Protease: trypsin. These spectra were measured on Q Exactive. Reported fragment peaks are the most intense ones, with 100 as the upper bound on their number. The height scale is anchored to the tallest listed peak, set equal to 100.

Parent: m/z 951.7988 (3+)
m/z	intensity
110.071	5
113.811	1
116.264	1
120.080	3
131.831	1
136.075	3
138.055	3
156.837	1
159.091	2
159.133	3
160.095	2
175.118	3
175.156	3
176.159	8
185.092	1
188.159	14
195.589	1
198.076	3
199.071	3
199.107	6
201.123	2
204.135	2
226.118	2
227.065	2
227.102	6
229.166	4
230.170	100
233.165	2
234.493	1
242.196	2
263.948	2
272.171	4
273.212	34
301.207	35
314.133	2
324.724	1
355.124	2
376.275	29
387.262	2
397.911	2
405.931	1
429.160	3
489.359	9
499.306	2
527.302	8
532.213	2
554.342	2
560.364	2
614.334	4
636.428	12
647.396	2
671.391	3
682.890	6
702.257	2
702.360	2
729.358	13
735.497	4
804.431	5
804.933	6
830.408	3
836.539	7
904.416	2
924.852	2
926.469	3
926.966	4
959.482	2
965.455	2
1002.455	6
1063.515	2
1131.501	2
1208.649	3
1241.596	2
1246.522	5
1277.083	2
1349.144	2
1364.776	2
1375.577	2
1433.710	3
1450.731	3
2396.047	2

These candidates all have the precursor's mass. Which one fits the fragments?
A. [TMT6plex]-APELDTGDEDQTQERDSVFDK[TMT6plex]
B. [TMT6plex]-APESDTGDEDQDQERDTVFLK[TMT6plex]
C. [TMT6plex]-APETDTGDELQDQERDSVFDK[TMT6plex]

The peptide is [TMT6plex]-APESDTGDEDQDQERDTVFLK[TMT6plex] (B).

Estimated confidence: 99%
Peak identities:
* 376.275 = y1
* 489.359 = y2
* 636.428 = y3
* 735.497 = y4
* 836.539 = y5
* 554.342 = y7++
* 1364.776 = y9
* 682.890 = y9++
* 804.431 = y11++
* 926.469 = y13++
* 1277.083 = y20++
* 301.207 = b1
* 527.302 = b3
* 614.334 = b4
* 729.358 = b5
* 830.408 = b6
* 1002.455 = b8
* 1131.501 = b9
* 1246.522 = b10
* 273.212 = a1
* 499.306 = a3
* 199.107 = internal PE-CO
* 201.123 = internal TV
* 227.102 = internal PE
* 314.133 = internal PES
* 429.160 = internal PESD
* 120.080 = immonium F
* 230.170 = whole tag
* 804.933 = y11++ isotope
* 926.966 = y13++ isotope